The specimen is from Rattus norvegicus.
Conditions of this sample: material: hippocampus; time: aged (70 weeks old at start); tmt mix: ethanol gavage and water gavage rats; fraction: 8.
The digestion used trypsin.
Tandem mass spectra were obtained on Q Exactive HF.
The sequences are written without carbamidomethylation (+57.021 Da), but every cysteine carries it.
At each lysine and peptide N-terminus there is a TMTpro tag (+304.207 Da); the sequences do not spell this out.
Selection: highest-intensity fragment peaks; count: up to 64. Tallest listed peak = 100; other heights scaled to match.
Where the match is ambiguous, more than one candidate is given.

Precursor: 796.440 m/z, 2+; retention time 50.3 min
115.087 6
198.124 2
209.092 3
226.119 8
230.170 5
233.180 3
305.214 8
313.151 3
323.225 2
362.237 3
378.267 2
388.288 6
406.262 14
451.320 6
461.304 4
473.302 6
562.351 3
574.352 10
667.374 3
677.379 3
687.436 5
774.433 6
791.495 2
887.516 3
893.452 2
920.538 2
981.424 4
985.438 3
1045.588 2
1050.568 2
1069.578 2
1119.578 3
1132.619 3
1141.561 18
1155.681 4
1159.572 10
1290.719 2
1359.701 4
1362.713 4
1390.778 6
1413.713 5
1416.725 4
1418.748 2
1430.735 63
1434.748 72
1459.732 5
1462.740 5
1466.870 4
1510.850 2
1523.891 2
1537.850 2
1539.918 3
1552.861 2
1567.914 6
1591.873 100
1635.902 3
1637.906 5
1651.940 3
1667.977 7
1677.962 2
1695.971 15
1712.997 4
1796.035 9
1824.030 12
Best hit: no reliable match
Precursor neutral mass: 1590.865 Da